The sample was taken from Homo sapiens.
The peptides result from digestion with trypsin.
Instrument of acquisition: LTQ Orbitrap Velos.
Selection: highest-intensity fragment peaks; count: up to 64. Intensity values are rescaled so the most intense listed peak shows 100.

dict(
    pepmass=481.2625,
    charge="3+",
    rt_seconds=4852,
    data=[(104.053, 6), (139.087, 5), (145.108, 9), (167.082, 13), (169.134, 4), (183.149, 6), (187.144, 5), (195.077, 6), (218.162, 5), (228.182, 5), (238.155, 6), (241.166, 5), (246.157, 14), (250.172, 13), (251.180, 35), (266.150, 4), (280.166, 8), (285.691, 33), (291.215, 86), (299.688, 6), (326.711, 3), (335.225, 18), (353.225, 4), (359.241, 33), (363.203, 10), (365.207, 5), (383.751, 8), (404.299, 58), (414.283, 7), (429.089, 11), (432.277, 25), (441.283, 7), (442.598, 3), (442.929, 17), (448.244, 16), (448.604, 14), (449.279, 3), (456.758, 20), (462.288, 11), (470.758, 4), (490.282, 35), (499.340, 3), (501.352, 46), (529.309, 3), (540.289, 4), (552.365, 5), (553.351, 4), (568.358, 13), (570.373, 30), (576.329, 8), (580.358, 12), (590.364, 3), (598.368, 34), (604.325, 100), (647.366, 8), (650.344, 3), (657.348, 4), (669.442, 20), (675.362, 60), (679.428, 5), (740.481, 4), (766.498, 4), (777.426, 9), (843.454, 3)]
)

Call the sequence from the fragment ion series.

With m/z 481.2625 and charge 3+, the precursor has a neutral mass of 1440.766 Da.

Reading from the C-terminal end, the y series starts at water plus a proton (19.018):
y1 291.215: +272.197 = K(+144.10)
y2 404.299: +113.084 = L/I
y3 501.352: +97.053 = P
From the final y ion to the whole peptide (MH+): 940.42 = a stretch of undetermined residues

From the N-terminus, the b series, with one proton (1.007) as its origin:
b1 246.157: +245.150 = T with the terminal +144.10
b2 359.241: +113.084 = L/I
b3 490.282: +131.041 = M
b4 604.325: +114.043 = N
b5 675.362: +71.037 = A

Across the two ladders, b 675.362 to the complement of y 501.352: 266.07 = a stretch of undetermined residues

From these steps alone: (+144.10)-TLMNA<266.07>PLK(+144.10). L stands for leucine or isoleucine, which have the same mass.

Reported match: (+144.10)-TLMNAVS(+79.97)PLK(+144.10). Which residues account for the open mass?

Gap 266.07 -> VS(+79.97) (266.067)
The peptide's calculated mass is 1440.766 Da.

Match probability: 99%
Explained peaks:
mz,ion
104.05,Imm-M
145.11,whole tag
218.16,a(1)
246.16,b(1)
251.18,y(3)++
285.69,y(4)-H3PO4++
291.22,y(1)
335.23,y(5)-H3PO4++
359.24,b(2)
404.30,y(2)
448.60,prec-H3PO4+++
462.29,a(3)
490.28,b(3)
501.35,y(3)
570.37,y(4)-H3PO4
576.33,a(4)
604.33,b(4)
647.37,a(5)
650.34,y(4)-H2O
657.35,b(5)-H2O
669.44,y(5)-H3PO4
675.36,b(5)
740.48,y(6)-H3PO4
843.45,b(7)-H3PO4